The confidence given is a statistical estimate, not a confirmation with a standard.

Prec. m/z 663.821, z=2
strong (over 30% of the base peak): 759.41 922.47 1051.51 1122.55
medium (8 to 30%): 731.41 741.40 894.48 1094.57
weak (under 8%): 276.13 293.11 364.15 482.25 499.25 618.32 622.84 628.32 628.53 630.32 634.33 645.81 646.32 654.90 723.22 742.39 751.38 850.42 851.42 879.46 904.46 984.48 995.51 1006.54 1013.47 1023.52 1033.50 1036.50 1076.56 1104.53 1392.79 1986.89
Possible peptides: {"ENVRFIYEAW": "high, 99%"}
Monoisotopic mass: 1325.6404 Da
Intensity explained: 82%
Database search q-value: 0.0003
From protein: Mapk-regulated corepressor-interacting protein 1 (MCRIP1, C9JLW8)
Position in protein: 35-44
Taxon: Homo sapiens
Order taken from the database: E1-V3
Peak annotations: y2 at 276.13; int(YE) at 293.11; int(YEA) at 364.15; b4 at 499.25; a5 at 618.32; b5-H2O at 628.32; b5 at 646.32; a6 at 731.41; b6-H2O at 741.40; b6-NH3 at 742.39; b6 at 759.41; a7 at 894.48; b7-H2O at 904.46; b7 at 922.47; y7 at 984.48; a8 at 1023.52; b8-H2O at 1033.50; b8 at 1051.51; b9-H2O at 1104.53; b9 at 1122.55

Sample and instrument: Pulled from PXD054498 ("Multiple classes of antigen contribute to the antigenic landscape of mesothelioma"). Organism(s): Homo sapiens. Sample details: material: pleural effusion cells; clinical group: epithelioid malignant pleural mesothelioma; extract: HLA class I peptides (W6/32 immunoprecipitation). These peptides were analyzed without prior protease digestion. Note that the instrument was Bruker Daltonics timsTOF series.